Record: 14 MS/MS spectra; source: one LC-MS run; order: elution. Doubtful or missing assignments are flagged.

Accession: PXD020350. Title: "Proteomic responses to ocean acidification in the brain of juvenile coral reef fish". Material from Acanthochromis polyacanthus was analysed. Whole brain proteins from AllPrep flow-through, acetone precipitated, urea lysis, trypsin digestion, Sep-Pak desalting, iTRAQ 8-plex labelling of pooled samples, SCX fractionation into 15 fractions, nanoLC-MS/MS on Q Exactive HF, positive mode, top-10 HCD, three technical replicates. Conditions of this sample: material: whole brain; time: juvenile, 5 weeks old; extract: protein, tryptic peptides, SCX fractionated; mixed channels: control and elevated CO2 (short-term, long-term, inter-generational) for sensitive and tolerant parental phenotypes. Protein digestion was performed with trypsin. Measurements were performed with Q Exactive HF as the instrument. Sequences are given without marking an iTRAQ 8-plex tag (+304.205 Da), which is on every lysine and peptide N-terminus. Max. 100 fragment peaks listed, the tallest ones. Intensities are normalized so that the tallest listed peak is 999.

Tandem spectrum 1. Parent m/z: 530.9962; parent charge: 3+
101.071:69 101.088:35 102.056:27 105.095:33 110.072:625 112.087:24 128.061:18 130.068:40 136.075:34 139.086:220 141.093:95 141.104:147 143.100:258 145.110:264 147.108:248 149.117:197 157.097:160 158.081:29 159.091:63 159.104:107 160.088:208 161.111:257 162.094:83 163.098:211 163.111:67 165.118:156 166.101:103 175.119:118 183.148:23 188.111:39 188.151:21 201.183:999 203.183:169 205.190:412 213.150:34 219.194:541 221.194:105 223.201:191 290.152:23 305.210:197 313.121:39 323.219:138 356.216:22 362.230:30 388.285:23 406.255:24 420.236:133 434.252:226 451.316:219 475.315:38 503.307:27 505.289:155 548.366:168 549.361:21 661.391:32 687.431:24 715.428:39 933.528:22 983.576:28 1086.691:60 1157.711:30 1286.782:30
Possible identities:
  EAPLATRPK (prob. 90%)
Fragment ions: 451.316 y_1+ | 548.366 y_2+ | 1086.691 y_7+ | 1157.711 y_8+ | 434.252 b_1+ | 505.289 b_2+ | 715.428 b_4+ | 687.431 y_3-NH3+ | 406.255 a_1+ | 102.056 E immonium | 112.087 R-NH3 immonium | 305.210 tag ion

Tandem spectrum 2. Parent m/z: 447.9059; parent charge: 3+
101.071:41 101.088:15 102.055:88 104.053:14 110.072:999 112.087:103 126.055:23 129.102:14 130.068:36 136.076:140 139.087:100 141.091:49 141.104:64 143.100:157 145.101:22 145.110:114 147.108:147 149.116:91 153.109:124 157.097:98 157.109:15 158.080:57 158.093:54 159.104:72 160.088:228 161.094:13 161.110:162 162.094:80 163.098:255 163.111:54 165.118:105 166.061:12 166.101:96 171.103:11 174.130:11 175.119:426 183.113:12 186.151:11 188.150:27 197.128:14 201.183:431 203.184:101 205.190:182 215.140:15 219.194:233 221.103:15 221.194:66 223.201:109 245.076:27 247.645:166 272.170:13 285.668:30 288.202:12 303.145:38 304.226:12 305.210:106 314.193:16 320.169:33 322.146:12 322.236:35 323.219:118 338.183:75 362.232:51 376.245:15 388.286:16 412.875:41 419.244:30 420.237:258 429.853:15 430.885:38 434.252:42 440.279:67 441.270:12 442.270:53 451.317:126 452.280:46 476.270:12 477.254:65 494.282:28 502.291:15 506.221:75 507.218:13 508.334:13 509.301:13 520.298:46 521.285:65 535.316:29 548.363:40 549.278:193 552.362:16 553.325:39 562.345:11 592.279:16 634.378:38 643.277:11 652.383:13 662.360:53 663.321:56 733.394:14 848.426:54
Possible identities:
  DEIADYRR (prob. 99%)
Fragment ions: 175.119 y_1+ | 494.282 y_3+ | 247.645 y_3++ | 420.237 b_1+ | 549.278 b_2+ | 662.360 b_3+ | 733.394 b_4+ | 848.426 b_5+ | 157.109 y_1-H2O+ | 158.093 y_1-NH3+ | 314.193 y_2-NH3+ | 476.270 y_3-H2O+ | 477.254 y_3-NH3+ | 592.279 y_4-NH3+ | 663.321 y_5-NH3+ | 521.285 a_2+ | 634.378 a_3+ | 102.055 E immonium | 112.087 R-NH3 immonium | 136.076 Y immonium | 305.210 tag ion

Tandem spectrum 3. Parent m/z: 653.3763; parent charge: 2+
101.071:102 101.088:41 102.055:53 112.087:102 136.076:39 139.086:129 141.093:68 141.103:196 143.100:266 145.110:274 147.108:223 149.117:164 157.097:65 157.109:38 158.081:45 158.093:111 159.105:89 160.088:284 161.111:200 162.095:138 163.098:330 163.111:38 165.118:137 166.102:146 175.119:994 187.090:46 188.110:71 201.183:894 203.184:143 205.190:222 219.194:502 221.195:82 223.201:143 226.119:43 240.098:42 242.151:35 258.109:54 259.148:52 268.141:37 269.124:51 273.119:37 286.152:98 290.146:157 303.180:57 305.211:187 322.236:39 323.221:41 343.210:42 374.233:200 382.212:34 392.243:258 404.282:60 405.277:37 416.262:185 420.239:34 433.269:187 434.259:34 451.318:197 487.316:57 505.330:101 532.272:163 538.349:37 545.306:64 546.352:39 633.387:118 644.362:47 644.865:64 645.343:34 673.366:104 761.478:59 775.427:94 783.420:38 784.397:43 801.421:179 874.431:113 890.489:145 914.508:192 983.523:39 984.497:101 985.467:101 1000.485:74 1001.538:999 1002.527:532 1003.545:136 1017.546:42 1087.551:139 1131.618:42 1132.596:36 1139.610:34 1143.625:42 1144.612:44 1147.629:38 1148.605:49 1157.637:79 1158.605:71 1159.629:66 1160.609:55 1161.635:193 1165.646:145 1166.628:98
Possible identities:
  SIQQELQR (prob. 99%)
Fragment ions: 175.119 y_1+ | 303.180 y_2+ | 416.262 y_3+ | 545.306 y_4+ | 673.366 y_5+ | 801.421 y_6+ | 914.508 y_7+ | 392.243 b_1+ | 505.330 b_2+ | 633.387 b_3+ | 890.489 b_5+ | 1131.618 b_7+ | 157.109 y_1-H2O+ | 158.093 y_1-NH3+ | 286.152 y_2-NH3+ | 783.420 y_6-H2O+ | 784.397 y_6-NH3+ | 487.316 b_2-H2O+ | 644.362 parent-H2O++ | 644.865 parent-NH3++ | 101.071 Q immonium | 102.055 E immonium | 112.087 R-NH3 immonium | 305.211 tag ion
Probably co-isolated: QLNDIEDR/2 at m/z 653.85, with 290.146 y_2+ | 532.272 y_4+ | 546.352 b_2+ | 775.427 b_4+ | 874.431 y_7+ | 1017.546 b_6+

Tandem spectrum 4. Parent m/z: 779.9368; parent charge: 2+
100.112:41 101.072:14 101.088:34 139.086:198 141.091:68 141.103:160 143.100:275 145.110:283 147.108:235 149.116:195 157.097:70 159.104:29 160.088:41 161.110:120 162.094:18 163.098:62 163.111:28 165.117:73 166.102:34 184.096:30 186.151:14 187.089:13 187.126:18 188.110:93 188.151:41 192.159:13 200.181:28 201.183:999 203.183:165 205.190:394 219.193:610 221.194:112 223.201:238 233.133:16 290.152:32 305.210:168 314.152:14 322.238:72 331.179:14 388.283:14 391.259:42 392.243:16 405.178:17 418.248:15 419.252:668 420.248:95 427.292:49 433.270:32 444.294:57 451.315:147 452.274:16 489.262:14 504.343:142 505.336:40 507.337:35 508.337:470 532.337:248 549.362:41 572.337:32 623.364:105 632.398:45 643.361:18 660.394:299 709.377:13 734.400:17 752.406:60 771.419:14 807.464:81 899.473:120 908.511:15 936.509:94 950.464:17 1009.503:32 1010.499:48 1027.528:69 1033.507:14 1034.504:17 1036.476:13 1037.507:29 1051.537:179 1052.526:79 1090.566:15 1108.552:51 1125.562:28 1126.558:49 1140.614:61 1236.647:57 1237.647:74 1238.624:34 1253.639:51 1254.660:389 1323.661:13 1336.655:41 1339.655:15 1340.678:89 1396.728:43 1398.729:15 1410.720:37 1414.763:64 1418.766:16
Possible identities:
  NLQFEDGK (prob. 99%)
Fragment ions: 451.315 y_1+ | 508.337 y_2+ | 623.364 y_3+ | 752.406 y_4+ | 899.473 y_5+ | 1027.528 y_6+ | 1140.614 y_7+ | 419.252 b_1+ | 532.337 b_2+ | 660.394 b_3+ | 807.464 b_4+ | 936.509 b_5+ | 1051.537 b_6+ | 1108.552 b_7+ | 734.400 y_4-H2O+ | 1010.499 y_6-NH3+ | 1034.504 b_6-NH3+ | 391.259 a_1+ | 504.343 a_2+ | 632.398 a_3+ | 908.511 a_5+ | 771.419 parent-NH3++ | 101.072 Q immonium | 305.210 tag ion

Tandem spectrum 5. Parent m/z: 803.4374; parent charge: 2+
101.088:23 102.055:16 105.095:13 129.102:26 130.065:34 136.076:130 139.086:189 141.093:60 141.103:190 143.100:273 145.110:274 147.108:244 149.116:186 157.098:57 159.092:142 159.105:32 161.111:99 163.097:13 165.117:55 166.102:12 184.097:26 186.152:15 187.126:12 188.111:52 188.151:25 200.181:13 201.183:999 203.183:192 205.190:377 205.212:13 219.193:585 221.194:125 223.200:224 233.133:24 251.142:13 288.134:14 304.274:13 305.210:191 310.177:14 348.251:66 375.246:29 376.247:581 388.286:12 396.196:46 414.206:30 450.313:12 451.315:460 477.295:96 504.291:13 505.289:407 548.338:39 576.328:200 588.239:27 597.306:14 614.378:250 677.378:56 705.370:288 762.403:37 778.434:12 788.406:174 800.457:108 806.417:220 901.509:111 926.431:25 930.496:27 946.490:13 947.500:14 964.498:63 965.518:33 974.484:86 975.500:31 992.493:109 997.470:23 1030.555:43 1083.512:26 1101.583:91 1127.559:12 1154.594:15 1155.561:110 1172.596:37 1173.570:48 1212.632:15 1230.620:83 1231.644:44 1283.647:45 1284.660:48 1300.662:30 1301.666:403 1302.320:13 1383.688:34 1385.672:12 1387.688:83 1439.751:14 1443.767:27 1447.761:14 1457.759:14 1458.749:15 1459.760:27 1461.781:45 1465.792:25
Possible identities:
  AEAETWYK (prob. 99%)
Fragment ions: 451.315 y_1+ | 614.378 y_2+ | 800.457 y_3+ | 901.509 y_4+ | 1030.555 y_5+ | 1101.583 y_6+ | 1230.620 y_7+ | 376.247 b_1+ | 505.289 b_2+ | 576.328 b_3+ | 705.370 b_4+ | 806.417 b_5+ | 992.493 b_6+ | 1155.561 b_7+ | 788.406 b_5-H2O+ | 974.484 b_6-H2O+ | 348.251 a_1+ | 477.295 a_2+ | 548.338 a_3+ | 677.378 a_4+ | 964.498 a_6+ | 1127.559 a_7+ | 102.055 E immonium | 136.076 Y immonium | 159.092 W immonium | 305.210 tag ion

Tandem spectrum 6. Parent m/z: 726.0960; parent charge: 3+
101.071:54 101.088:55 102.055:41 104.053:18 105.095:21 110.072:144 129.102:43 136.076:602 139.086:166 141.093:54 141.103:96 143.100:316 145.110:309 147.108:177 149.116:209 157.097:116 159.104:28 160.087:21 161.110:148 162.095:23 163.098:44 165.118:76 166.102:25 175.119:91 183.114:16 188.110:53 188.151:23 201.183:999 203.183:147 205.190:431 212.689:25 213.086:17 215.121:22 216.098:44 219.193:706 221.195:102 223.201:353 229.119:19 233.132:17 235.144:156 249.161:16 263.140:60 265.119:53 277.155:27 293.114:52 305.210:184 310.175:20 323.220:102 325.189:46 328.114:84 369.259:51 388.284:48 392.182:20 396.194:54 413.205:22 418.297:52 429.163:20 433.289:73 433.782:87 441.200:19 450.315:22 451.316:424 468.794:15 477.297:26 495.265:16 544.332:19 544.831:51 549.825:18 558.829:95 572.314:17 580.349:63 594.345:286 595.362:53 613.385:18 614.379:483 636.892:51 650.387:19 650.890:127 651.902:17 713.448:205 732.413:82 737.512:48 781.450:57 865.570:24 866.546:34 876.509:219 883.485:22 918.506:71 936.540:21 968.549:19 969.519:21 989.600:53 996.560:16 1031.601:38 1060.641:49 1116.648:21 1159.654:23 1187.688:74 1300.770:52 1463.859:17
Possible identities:
  KESYAIYVYK (prob. 99%)
Fragment ions: 451.316 y_1+ | 614.379 y_2+ | 713.448 y_3+ | 876.509 y_4+ | 989.600 y_5+ | 1060.641 y_6+ | 737.512 b_1+ | 369.259 b_1++ | 866.546 b_2+ | 433.782 b_2++ | 477.297 b_3++ | 1116.648 b_4+ | 558.829 b_4++ | 1187.688 b_5+ | 594.345 b_5++ | 1300.770 b_6+ | 650.890 b_6++ | 732.413 b_7++ | 549.825 b_4-H2O++ | 102.055 E immonium | 136.076 Y immonium | 305.210 tag ion

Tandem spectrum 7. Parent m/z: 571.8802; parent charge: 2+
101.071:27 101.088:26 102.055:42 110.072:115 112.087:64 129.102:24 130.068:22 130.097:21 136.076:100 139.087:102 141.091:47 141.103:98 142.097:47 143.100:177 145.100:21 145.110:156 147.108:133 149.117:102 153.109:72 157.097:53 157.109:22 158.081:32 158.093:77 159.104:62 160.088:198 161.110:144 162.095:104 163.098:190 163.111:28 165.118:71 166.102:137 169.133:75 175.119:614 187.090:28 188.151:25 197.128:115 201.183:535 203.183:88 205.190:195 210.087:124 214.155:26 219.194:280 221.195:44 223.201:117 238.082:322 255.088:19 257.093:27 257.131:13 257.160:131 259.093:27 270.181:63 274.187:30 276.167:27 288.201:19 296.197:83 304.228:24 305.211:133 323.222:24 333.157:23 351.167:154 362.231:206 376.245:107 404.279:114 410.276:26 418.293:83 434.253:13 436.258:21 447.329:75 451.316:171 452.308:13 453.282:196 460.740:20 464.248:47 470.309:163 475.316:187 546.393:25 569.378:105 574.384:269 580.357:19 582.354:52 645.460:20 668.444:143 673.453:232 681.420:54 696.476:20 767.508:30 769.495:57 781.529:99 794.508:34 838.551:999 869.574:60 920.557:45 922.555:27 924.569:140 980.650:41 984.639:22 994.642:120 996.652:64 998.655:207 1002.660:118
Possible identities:
  GLVVPVVR (prob. 99%)
Fragment ions: 175.119 y_1+ | 274.187 y_2+ | 470.309 y_4+ | 569.378 y_5+ | 668.444 y_6+ | 781.529 y_7+ | 362.231 b_1+ | 475.316 b_2+ | 574.384 b_3+ | 673.453 b_4+ | 869.574 b_6+ | 157.109 y_1-H2O+ | 158.093 y_1-NH3+ | 257.160 y_2-NH3+ | 453.282 y_4-NH3+ | 546.393 a_3+ | 645.460 a_4+ | 296.197 int(VVP) | 112.087 R-NH3 immonium | 305.211 tag ion

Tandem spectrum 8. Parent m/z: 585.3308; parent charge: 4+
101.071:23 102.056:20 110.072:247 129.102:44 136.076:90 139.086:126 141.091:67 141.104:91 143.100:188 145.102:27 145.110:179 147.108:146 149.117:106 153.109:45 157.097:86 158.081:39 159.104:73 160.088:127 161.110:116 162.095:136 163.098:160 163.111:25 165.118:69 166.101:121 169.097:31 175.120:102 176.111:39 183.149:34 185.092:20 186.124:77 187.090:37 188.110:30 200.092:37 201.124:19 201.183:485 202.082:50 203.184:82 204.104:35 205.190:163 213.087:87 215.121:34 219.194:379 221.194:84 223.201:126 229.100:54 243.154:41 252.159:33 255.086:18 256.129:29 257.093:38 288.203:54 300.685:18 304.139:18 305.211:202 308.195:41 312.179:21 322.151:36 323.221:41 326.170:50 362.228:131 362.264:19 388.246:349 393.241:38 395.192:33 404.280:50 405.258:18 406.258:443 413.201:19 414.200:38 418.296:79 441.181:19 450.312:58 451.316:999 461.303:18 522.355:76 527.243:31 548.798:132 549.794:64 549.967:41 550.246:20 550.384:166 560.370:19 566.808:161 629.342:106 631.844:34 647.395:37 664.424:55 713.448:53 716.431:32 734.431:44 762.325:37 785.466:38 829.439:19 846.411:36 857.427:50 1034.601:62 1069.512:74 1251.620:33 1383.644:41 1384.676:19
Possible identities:
  TPPLPSHPMPDLSNVK (prob. 90%)
Fragment ions: 451.316 y_1+ | 550.384 y_2+ | 664.424 y_3+ | 406.258 b_1+ | 713.448 b_4+ | 1034.601 b_7+ | 631.844 b_9++ | 647.395 y_3-NH3+ | 734.431 y_4-NH3+ | 304.139 int(PSH-H2O) | 308.195 int(PPL) | 322.151 int(PSH) | 326.170 int(PDL) | 413.201 int(PDLS) | 441.181 int(PMPD) | 527.243 int(PDLSN) | 629.342 int(PPLPSH) | 110.072 H immonium | 305.211 tag ion

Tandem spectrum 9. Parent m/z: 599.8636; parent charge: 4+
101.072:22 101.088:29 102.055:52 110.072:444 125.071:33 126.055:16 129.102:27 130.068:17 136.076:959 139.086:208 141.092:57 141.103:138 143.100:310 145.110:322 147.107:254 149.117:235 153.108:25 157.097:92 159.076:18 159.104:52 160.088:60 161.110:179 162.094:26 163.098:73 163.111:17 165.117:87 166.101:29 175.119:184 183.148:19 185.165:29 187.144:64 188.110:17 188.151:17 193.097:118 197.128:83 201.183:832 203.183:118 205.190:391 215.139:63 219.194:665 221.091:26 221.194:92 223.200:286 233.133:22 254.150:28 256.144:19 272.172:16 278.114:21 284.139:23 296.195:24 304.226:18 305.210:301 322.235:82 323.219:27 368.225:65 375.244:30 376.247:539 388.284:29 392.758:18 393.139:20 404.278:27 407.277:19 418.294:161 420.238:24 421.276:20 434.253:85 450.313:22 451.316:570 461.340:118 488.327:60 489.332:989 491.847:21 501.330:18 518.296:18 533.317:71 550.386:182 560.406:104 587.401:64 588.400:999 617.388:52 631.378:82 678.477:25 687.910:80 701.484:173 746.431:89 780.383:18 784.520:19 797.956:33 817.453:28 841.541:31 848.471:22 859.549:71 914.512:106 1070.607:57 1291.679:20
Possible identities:
  ALVLTGYGGYDKVK (prob. 99%)
Fragment ions: 451.316 y_1+ | 550.386 y_2+ | 491.847 y_3++ | 687.910 y_7++ | 797.956 y_9++ | 848.471 y_10++ | 376.247 b_1+ | 489.332 b_2+ | 588.400 b_3+ | 701.484 b_4+ | 859.549 b_6+ | 784.520 b_5-H2O+ | 841.541 b_6-H2O+ | 461.340 a_2+ | 560.406 a_3+ | 278.114 int(GYG) | 393.139 int(GGYD) | 136.076 Y immonium | 305.210 tag ion

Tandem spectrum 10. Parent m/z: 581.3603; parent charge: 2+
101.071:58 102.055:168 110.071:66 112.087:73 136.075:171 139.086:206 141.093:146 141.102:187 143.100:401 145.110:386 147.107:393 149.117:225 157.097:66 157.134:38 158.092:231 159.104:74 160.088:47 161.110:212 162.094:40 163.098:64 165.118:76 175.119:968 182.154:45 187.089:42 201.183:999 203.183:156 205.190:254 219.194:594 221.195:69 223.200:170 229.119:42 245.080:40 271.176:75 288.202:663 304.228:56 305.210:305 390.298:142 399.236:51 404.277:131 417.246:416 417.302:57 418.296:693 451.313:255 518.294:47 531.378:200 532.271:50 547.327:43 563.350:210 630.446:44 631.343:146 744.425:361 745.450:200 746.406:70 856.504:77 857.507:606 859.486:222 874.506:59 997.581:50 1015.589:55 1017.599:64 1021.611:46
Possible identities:
  IIVDELR (prob. 80%)
  ILVDELR (prob. 15%)
Fragment ions under the best match: 175.119 y_1+ | 288.202 y_2+ | 417.246 y_3+ | 532.271 y_4+ | 631.343 y_5+ | 744.425 y_6+ | 418.296 b_1+ | 531.378 b_2+ | 630.446 b_3+ | 874.506 b_5+ | 158.092 y_1-NH3+ | 271.176 y_2-NH3+ | 399.236 y_3-H2O+ | 856.504 b_5-H2O+ | 390.298 a_1+ | 102.055 E immonium | 112.087 R-NH3 immonium | 305.210 tag ion

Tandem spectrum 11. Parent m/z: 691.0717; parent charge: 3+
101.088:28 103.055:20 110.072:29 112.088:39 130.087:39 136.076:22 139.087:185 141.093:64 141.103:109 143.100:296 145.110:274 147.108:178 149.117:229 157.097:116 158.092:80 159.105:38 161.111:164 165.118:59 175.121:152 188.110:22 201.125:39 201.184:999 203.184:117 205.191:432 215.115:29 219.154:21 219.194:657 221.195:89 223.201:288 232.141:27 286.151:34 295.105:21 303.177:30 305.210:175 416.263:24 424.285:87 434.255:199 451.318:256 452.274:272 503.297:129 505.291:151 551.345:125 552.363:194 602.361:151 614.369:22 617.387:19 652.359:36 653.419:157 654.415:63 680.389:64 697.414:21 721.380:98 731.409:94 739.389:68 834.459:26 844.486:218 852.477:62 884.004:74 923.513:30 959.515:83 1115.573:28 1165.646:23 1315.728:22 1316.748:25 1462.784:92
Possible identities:
  FVEKDLEVSLAGR (prob. 99%)
Fragment ions: 175.121 y_1+ | 232.141 y_2+ | 303.177 y_3+ | 416.263 y_4+ | 503.297 y_5+ | 602.361 y_6+ | 731.409 y_7+ | 844.486 y_8+ | 959.515 y_9+ | 452.274 b_1+ | 551.345 b_2+ | 680.389 b_3+ | 614.369 b_5++ | 158.092 y_1-NH3+ | 215.115 y_2-NH3+ | 286.151 y_3-NH3+ | 424.285 a_1+ | 112.088 R-NH3 immonium | 305.210 tag ion

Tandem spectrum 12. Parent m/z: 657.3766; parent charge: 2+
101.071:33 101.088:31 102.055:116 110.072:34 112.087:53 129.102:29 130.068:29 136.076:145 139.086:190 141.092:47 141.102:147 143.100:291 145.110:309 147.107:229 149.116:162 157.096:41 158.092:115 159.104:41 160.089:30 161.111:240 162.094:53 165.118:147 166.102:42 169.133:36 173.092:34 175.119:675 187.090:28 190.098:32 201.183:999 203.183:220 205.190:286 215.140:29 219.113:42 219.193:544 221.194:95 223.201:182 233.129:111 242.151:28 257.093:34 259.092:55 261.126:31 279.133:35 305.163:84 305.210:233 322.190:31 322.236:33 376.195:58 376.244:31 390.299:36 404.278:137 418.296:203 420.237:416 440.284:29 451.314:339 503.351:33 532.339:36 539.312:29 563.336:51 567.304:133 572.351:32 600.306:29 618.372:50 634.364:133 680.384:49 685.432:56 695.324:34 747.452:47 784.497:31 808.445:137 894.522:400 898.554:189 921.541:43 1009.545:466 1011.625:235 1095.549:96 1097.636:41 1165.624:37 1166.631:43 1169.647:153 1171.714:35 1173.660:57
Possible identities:
  DFLAGLAFR (prob. 99%)
Fragment ions: 175.119 y_1+ | 322.190 y_2+ | 563.336 y_5+ | 634.364 y_6+ | 747.452 y_7+ | 894.522 y_8+ | 420.237 b_1+ | 567.304 b_2+ | 680.384 b_3+ | 808.445 b_5+ | 921.541 b_6+ | 158.092 y_1-NH3+ | 305.163 y_2-NH3+ | 376.195 y_3-NH3+ | 539.312 a_2+ | 242.151 int(LAG) | 112.087 R-NH3 immonium | 305.210 tag ion

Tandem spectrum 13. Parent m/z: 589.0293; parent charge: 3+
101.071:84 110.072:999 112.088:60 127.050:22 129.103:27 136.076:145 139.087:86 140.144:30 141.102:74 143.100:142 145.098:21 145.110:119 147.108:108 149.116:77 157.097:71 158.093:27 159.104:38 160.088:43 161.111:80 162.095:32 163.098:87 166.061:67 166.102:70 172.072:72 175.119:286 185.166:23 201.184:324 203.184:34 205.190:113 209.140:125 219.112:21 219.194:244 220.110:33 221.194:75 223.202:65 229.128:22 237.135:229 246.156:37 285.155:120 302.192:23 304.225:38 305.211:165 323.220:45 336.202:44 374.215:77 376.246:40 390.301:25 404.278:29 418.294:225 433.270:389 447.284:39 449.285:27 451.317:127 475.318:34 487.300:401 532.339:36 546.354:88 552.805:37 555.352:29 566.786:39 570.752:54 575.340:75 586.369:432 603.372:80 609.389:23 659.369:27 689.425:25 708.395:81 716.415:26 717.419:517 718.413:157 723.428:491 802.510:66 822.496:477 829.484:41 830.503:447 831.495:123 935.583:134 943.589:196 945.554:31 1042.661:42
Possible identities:
  QLGNLIVHVLQAR (prob. 99%)
Fragment ions: 175.119 y_1+ | 246.156 y_2+ | 374.215 y_3+ | 487.300 y_4+ | 586.369 y_5+ | 723.428 y_6+ | 822.496 y_7+ | 935.583 y_8+ | 433.270 b_1+ | 546.354 b_2+ | 603.372 b_3+ | 717.419 b_4+ | 830.503 b_5+ | 943.589 b_6+ | 1042.661 b_7+ | 158.093 y_1-NH3+ | 229.128 y_2-NH3+ | 689.425 a_4+ | 802.510 a_5+ | 172.072 int(GN) | 209.140 int(VH-CO) | 237.135 int(VH) | 285.155 int(LGN) | 336.202 int(VHV) | 449.285 int(IVHV) | 101.071 Q immonium | 110.072 H immonium | 112.088 R-NH3 immonium | 305.211 tag ion

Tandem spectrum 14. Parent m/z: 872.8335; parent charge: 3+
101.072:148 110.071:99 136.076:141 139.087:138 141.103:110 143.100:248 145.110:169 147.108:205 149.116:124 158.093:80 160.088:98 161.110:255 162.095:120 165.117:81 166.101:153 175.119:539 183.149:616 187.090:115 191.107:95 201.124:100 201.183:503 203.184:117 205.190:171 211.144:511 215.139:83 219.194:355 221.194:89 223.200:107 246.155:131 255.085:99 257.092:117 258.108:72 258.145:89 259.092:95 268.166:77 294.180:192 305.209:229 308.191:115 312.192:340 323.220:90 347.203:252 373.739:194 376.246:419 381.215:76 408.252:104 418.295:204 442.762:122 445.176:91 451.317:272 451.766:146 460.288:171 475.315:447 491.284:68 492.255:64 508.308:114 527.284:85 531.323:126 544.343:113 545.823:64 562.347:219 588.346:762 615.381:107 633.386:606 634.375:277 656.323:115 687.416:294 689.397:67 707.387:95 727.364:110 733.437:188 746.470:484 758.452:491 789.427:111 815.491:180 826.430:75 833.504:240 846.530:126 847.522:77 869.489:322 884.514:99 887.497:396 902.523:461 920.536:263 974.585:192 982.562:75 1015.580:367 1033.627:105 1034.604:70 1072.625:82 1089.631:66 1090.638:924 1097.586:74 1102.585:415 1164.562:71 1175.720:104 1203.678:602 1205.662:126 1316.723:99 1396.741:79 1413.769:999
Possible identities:
  AVSALSSLGLPLTSQEAVGALTAR (prob. 99%)
Fragment ions: 175.119 y_1+ | 246.155 y_2+ | 347.203 y_3+ | 460.288 y_4+ | 531.323 y_5+ | 588.346 y_6+ | 687.416 y_7+ | 758.452 y_8+ | 887.497 y_9+ | 1102.585 y_11+ | 1316.723 y_13+ | 1413.769 y_14+ | 707.387 y_14++ | 376.246 b_1+ | 475.315 b_2+ | 562.347 b_3+ | 633.386 b_4+ | 746.470 b_5+ | 833.504 b_6+ | 920.536 b_7+ | 1033.627 b_8+ | 1090.638 b_9+ | 158.093 y_1-NH3+ | 869.489 y_9-H2O+ | 1396.741 y_14-NH3+ | 544.343 b_3-H2O+ | 615.381 b_4-H2O+ | 815.491 b_6-H2O+ | 902.523 b_7-H2O+ | 1072.625 b_9-H2O+ | 183.149 int(LP-CO) | 201.124 int(LS) | 211.144 int(LP) | 215.139 int(LT) | 258.108 int(QE) | 258.145 int(VSA) | 268.166 int(GLP) | 294.180 int(PLT-H2O) | 312.192 int(PLT) | 527.284 int(PLTSQ) | 656.323 int(PLTSQE) | 101.072 Q immonium